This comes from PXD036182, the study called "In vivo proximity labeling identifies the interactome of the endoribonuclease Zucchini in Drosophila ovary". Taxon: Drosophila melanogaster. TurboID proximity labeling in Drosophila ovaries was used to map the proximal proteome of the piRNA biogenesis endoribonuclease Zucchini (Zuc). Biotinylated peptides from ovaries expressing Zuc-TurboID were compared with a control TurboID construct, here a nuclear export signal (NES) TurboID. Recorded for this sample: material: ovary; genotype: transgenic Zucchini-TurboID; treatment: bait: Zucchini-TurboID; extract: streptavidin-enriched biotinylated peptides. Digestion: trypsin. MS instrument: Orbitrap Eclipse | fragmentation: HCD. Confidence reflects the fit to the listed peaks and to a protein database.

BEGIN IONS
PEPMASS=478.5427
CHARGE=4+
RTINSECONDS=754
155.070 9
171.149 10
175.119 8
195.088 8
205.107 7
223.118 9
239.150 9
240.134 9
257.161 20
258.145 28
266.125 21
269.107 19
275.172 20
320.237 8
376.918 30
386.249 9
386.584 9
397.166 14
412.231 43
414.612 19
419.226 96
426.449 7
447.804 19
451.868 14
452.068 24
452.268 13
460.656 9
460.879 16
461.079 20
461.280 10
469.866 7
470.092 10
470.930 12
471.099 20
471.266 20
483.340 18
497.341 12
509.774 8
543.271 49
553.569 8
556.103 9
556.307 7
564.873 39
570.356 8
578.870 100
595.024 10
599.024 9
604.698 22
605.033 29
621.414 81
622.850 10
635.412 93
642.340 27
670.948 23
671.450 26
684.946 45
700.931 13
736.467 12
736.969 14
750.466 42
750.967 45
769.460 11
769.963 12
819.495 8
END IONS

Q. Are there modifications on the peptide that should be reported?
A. Modifications to report: none.

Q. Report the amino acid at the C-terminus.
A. Lysine [K].

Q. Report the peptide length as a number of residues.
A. It has 16 residues.

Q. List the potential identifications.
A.
1. VVRKAIARVYIVMHQK 0.99

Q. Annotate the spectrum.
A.
578.870,b10++
635.412,b11++
543.271,y4
684.946,b12++
750.967,b13++ isotope
412.231,y3
750.466,b13++
605.033,y15+++ isotope
258.145,y2-NH3
642.340,y5
604.698,y15+++
275.172,y2
257.161,y2-H2O
447.804,b8++
483.340,b4
397.166,internal MHQ
497.341,b9++
622.850,y10++
171.149,a2
386.584,b10+++ isotope
386.249,b10+++
570.356,b10-NH3++